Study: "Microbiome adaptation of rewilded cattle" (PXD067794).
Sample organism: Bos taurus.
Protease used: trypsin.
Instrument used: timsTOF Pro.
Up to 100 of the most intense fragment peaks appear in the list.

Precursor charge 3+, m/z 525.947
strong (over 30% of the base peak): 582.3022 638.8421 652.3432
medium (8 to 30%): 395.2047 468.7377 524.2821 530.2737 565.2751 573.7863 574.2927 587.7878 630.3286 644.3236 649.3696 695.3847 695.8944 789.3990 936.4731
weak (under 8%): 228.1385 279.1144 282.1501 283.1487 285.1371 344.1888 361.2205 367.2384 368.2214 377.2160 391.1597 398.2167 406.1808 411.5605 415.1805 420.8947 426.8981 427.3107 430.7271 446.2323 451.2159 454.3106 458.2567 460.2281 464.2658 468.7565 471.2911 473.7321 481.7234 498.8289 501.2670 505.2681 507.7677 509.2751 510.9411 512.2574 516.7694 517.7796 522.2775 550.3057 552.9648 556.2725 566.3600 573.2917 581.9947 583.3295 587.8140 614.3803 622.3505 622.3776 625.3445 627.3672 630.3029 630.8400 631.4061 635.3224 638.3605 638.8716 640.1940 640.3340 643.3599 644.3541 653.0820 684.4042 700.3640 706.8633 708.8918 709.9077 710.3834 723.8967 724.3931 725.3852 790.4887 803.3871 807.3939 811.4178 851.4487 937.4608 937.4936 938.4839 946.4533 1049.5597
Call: EGIINIFHQYSVR
Certainty: 0.99
PTMs: none | Theoretical neutral mass: 1574.8205 Da | Backbone bonds with an ion: 10 of 12 | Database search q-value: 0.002 | Protein: Protein S100-A12 (S100A12, P79105) | Position in protein: 9-21 | Cleavage: one end was not made by the enzyme | Residues whose order the peaks leave open: S11-R13
Peak assignments: [(361.2205, "y3"), (524.2821, "y4"), (652.3432, "y5"), (789.3990, "y6"), (395.2047, "y6++"), (936.4731, "y7"), (468.7377, "y7++"), (1049.5597, "y8"), (582.3022, "y9++"), (638.8421, "y10++"), (695.3847, "y11++"), (723.8967, "y12++"), (344.1888, "y3-NH3"), (635.3224, "y5-NH3"), (460.2281, "y7-NH3++"), (516.7694, "y8-NH3++"), (573.2917, "y9-H2O++"), (573.7863, "y9-NH3++"), (630.3286, "y10-NH3++"), (282.1501, "b3-H2O"), (509.2751, "b5-H2O"), (622.3505, "b6-H2O"), (517.7796, "b9-H2O++"), (285.1371, "FH internal"), (398.2167, "IFH internal"), (574.2927, "y9-NH3++ iso1"), (724.3931, "y12++ iso1")]